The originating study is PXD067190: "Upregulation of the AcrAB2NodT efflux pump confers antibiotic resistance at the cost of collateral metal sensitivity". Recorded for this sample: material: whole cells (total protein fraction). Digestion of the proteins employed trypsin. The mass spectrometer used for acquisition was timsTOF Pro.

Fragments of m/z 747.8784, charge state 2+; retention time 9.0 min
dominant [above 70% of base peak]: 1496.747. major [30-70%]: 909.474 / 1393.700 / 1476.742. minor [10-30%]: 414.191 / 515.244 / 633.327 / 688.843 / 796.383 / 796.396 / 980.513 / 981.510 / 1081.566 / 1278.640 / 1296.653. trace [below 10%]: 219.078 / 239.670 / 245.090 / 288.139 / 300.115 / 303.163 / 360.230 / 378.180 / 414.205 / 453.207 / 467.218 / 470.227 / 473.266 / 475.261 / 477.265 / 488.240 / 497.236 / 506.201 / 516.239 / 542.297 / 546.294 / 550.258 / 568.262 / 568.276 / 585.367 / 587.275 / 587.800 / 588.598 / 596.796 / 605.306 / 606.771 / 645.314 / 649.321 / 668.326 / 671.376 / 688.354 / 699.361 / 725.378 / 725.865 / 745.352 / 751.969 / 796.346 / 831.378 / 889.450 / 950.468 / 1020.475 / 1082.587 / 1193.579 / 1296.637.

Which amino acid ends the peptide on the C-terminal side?
Arginine (R)

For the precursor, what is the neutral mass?
Applying (m/z − 1.00728) × 2 yields 1493.742 Da.

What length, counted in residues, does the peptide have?
14 residues.

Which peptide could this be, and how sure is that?
TPSQTALYSADGKR, almost certain

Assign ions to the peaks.
360.23 y3, 414.21 b4, 475.26 y4, 497.24 b5-H2O, 515.24 b5, 546.29 y5, 568.28 b6-H2O, 596.80 y11-NH3++, 605.31 y11++, 633.33 y6, 688.35 y13-H2O++, 688.84 y13-NH3++, 699.36 b7, 796.40 y7, 909.47 y8, 980.51 y9, 1081.57 y10, 1278.64 y12-H2O, 1296.65 y12, 1393.70 y13

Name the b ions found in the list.
b4, b5 and b7.

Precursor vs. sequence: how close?
theoretical_mz=747.8810; error=-3.5 ppm.

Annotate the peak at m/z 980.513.
The identity of the m/z 980.513 peak is y9: the last 9 residues (ALYSADGKR), charge 1+.

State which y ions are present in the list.
y3, y4, y5, y6, y7, y8, y9, y10, y11, y12 and y13.